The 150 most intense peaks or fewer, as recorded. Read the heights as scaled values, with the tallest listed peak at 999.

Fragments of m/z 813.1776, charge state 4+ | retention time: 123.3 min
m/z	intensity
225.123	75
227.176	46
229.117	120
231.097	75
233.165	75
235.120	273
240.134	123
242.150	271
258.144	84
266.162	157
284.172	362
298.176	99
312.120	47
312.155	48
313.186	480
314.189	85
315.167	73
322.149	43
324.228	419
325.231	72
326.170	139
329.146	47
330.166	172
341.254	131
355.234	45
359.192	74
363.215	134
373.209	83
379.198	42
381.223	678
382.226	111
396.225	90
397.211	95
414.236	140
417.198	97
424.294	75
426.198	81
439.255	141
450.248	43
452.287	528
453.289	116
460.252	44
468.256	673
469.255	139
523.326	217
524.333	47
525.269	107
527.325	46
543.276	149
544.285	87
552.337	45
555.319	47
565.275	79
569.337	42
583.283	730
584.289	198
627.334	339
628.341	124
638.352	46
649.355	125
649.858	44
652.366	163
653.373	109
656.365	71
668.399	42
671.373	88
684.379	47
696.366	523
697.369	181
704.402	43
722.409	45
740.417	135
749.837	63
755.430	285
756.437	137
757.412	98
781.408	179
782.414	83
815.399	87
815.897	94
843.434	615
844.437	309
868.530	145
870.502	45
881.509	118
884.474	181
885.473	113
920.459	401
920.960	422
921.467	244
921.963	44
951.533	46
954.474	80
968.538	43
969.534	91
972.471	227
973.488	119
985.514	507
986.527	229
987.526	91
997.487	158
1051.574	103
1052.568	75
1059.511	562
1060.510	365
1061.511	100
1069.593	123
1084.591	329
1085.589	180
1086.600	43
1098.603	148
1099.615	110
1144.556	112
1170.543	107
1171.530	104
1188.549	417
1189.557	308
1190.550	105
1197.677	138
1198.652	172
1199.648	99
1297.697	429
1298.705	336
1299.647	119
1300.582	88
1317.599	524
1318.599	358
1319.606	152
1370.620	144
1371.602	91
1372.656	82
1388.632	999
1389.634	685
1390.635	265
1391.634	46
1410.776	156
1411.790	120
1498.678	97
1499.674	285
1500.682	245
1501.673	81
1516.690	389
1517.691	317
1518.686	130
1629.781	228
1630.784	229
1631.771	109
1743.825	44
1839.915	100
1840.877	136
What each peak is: internal LL (227.176); internal LD (229.117); internal TE (231.097); internal PH (235.120); internal EK-H2O (240.134); internal LQ (242.150); internal EK (258.144); y2-H2O (266.162); y2 (284.172); internal PLS (298.176); internal VTE-H2O (312.155); b3 (313.186); b3 isotope (314.189); internal NVT (315.167); internal SPH (322.149); internal LPL (324.228); internal LPL isotope (325.231); internal DLP (326.170); internal QAE (329.146); internal VTE (330.166); internal LLQ (355.234); internal TEK (359.192); y3-H2O (363.215); y3 (381.223); y3 isotope (382.226); b4-H2O (396.225); b4-NH3 (397.211); b4 (414.236); internal STLD (417.198); internal LDLP (439.255); y4-H2O (450.248); internal PLLQ (452.287); internal PLLQ isotope (453.289); y4 (468.256); y4 isotope (469.255); internal PLLQA (523.326); internal PLLQA isotope (524.333); b5-H2O (525.269); b5 (543.276); y5-H2O (565.275); y5 (583.283); y5 isotope (584.289); internal PLSTLD (627.334); internal PLSTLD isotope (628.341); b12(2+) (649.355); b12(2+) isotope (649.858); internal PLLQAE (652.366); internal PLLQAE isotope (653.373); b6 (671.373); y6 (696.366); y6 isotope (697.369); y13-H2O(2+) (749.837); y14(2+) (815.399); y14(2+) isotope (815.897); y7 (843.434); y7 isotope (844.437); b8 (881.509); y16(2+) (920.459); y16(2+) isotope (920.960); y16(2+) 2nd isotope (921.467); y16(2+) 3rd isotope (921.963); y8-H2O (954.474); b9 (968.538); y8 (972.471); b10-H2O (1051.574); y9 (1059.511); y9 isotope (1060.510); y9 2nd isotope (1061.511); b10 (1069.593); y10-H2O (1170.543); y10-NH3 (1171.530); y10 (1188.549); y10 isotope (1189.557); b12 (1297.697); b12 isotope (1298.705); y11-NH3 (1300.582); y11 (1317.599); y11 isotope (1318.599); y11 2nd isotope (1319.606); y12-H2O (1370.620); y12-NH3 (1371.602); y12 (1388.632); y12 isotope (1389.634); y12 2nd isotope (1390.635); y12 3rd isotope (1391.634); b13 (1410.776); b13 isotope (1411.790); y13-H2O (1498.678); y13-NH3 (1499.674); y13-NH3 isotope (1500.682); y13-NH3 2nd isotope (1501.673); y13 (1516.690); y13 isotope (1517.691); y13 2nd isotope (1518.686); y14 (1629.781); y14 isotope (1630.784); y16 (1839.915)
Likeliest peptide: VNVTEKPLSTLDLPLLQAEESEFIDSPHK
Estimated probability: 0.99
Mods: none
Precursor mass error: -0.1 ppm
Matched intensity: 78%
Backbone bonds with an ion: 22 of 28
Organism: Glycine max

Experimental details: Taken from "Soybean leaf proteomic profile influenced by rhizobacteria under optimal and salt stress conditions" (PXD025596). The sample under study is from Glycine max. Sample conditions: material: leaf; setting: growth chamber, vermiculite; time: 28 days after planting. Peptides were produced with trypsin as the protease. Measured on Q Exactive HF.